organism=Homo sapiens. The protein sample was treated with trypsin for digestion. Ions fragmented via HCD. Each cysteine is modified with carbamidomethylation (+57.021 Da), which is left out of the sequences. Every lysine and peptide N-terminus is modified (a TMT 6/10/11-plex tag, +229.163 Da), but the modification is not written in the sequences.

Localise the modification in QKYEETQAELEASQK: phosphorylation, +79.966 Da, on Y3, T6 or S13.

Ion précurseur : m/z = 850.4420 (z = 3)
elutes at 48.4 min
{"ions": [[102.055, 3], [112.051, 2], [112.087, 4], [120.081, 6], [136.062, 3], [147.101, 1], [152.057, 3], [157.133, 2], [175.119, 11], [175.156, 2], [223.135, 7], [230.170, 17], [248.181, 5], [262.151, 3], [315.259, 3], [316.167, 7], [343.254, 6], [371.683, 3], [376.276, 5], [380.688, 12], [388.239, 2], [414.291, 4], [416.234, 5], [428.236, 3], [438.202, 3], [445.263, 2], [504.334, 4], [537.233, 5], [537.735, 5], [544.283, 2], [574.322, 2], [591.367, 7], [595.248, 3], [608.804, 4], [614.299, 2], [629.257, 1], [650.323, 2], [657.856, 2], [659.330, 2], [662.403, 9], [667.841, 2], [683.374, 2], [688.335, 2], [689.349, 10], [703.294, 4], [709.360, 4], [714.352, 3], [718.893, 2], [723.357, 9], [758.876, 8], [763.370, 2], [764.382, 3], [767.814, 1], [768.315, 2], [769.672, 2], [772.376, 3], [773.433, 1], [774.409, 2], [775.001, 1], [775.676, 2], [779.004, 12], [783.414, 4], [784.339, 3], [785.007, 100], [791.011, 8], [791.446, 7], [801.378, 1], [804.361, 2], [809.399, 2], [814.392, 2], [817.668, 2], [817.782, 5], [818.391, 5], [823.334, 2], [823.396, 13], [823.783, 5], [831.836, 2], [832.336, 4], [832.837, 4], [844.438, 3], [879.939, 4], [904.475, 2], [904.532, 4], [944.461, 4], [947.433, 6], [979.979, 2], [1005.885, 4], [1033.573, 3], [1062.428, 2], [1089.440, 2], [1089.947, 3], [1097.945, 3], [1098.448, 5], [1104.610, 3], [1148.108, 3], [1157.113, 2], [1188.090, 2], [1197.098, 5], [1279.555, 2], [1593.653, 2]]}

With the modification on Y3 there is a fit to b4^2 at 544.283 and b5^2 at 608.804; with it on T6 there is not. Localization to Y3 is in line with y4 at 662.403, b7^2 at 723.357 and b9^2 at 823.396; localization to S13 is not. So it is Y3: QKY[Phospho]EETQAELEASQK.

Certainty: confident
Peak labels: 230.17: whole tag; 823.40: b9^2; 662.40: y4; 723.36: b7^2; 758.88: b8^2; 791.45: y5; 591.37: y3; 817.78: p-98^3; 376.28: y1; 904.53: y6; 944.46: b11^2; 879.94: b10^2; 504.33: y2; 608.80: b5^2; 102.06: imm. E; 1104.61: y8; 844.44: p-18^3; 1033.57: y7; 714.35: b7-18^2; 544.28: b4^2; 650.32: b6-18^2; 979.98: b12^2; 814.39: b9-18^2; 659.33: b6^2; 773.43: y5-18